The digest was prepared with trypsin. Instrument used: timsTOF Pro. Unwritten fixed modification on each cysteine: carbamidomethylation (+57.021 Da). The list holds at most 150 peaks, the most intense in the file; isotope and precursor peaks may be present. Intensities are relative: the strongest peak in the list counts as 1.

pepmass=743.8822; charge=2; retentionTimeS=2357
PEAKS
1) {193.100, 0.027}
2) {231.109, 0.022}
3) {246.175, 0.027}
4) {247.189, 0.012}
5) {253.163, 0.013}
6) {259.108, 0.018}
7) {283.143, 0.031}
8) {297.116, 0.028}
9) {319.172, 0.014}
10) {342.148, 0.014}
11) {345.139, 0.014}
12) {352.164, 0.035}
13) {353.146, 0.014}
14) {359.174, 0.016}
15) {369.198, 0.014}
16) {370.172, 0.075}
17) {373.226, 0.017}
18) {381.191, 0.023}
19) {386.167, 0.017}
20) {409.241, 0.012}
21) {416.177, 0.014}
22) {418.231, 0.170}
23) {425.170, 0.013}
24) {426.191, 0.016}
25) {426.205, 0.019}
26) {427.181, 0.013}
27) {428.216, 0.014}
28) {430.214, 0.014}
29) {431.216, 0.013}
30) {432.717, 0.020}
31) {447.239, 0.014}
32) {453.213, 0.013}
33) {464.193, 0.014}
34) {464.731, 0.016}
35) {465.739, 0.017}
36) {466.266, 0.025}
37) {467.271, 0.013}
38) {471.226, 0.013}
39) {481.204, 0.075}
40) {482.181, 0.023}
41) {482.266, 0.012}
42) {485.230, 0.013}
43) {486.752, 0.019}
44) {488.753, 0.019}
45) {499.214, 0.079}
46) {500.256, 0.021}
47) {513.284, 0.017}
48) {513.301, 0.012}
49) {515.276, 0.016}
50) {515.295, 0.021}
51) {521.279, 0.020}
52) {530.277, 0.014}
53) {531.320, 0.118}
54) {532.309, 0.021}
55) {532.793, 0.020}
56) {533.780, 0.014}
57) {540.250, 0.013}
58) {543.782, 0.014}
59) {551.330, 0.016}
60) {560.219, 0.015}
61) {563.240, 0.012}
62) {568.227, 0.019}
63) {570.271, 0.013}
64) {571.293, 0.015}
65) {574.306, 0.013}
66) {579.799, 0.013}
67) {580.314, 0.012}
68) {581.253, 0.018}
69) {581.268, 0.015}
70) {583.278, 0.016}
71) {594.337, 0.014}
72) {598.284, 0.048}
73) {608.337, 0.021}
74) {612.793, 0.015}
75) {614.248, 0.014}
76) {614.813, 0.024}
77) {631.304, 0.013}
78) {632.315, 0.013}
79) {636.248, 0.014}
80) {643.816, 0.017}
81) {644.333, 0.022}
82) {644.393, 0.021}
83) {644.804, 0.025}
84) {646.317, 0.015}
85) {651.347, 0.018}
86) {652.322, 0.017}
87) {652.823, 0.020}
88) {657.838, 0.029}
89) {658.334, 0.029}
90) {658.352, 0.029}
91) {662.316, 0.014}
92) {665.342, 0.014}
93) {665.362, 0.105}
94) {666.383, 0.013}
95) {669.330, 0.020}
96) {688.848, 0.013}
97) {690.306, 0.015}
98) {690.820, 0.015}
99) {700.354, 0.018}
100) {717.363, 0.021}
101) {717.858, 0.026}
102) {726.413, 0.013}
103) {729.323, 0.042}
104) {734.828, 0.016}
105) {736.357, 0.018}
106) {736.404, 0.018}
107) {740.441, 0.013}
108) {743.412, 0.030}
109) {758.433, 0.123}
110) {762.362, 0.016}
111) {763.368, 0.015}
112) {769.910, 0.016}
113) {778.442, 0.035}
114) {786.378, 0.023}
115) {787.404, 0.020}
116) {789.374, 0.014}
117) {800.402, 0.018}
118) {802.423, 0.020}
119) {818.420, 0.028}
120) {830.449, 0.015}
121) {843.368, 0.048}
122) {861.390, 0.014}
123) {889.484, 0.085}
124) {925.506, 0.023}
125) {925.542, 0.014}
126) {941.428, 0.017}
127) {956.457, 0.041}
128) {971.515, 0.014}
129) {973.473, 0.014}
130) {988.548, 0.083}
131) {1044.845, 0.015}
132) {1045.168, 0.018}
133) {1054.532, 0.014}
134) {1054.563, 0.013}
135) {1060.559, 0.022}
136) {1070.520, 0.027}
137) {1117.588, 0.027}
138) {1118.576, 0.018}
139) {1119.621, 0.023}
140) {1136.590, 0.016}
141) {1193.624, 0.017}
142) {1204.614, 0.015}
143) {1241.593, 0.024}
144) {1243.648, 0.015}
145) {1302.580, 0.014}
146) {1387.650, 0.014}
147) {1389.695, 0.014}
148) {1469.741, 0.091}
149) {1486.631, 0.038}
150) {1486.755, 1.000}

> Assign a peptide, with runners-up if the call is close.
#1 PGQSEVMNIIGDVK (almost certain, 99%)

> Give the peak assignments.
1486.76	precursor
418.23	y4
758.43	y7
531.32	y5
889.48	y8
988.55	y9
499.21	b5
481.20	b5-18
370.17	b4
598.28	b6
843.37	b8
729.32	b7
956.46	b9
352.16	b4-18
283.14	b3
658.33	y12-17^2+
657.84	y12-18^2+
1117.59	y10
1241.59	b12
482.18	b5-17
644.39	y6
581.25	b6-17
359.17	int MNI
1204.61	y11
345.14	int QSE
353.15	b4-17
1389.70	y13
971.52	y9-17
740.44	y7-18
513.30	y5-18

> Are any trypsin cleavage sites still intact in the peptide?
The peptide contains none.

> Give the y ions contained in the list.
y4, y5, y6, y7, y8, y9, y10, y11 and y13.

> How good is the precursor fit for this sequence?
Taking 743.8821 as the calculated m/z, the error equals +0.1 ppm.

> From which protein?
Ribose-phosphate pyrophosphokinase (prs, B8GZV1), residues 197 to 210.